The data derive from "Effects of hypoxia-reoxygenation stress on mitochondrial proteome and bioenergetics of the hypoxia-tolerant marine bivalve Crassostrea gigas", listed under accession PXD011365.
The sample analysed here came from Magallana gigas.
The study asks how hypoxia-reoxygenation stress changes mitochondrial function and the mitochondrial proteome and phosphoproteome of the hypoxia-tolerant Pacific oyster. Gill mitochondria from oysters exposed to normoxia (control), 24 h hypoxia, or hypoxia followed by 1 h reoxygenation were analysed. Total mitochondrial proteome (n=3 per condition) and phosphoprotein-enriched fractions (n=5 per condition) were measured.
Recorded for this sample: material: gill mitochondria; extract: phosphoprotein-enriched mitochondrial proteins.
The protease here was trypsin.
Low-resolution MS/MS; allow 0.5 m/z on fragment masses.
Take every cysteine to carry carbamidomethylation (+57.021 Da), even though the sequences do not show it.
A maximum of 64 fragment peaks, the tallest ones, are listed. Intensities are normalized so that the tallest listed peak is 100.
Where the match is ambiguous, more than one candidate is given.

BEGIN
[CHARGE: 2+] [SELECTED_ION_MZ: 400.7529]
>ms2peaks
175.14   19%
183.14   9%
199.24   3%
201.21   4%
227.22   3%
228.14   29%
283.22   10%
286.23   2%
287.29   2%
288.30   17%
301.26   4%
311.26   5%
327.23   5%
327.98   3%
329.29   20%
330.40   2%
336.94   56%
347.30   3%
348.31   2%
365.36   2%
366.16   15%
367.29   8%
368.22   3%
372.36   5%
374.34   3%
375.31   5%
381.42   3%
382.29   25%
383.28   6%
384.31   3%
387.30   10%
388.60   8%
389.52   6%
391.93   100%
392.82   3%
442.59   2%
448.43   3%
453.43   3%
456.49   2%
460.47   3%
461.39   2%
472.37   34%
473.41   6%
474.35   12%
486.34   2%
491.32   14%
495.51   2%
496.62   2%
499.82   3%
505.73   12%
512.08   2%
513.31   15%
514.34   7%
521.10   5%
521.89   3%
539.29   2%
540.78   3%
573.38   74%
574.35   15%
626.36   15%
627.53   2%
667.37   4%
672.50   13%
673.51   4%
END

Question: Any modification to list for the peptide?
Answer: No, there is none to report.

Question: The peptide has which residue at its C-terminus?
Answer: Arginine, written R.

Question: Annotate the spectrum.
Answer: 175.14 = y1, 288.30 = y2, 472.37 = y4, 573.38 = y5, 672.50 = y6, 336.94 = y6^2+, 228.14 = b3, 329.29 = b4, 513.31 = b6, 626.36 = b7, 311.26 = b4-18, 382.29 = b5-18, 391.93 = precursor-18^2+, 473.41 = y4 iso1, 514.34 = b6 iso1, 574.35 = y5 iso1, 627.53 = b7 iso1, 673.51 = y6 iso1

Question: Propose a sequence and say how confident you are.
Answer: GAVTALLR
Estimated probability: 99%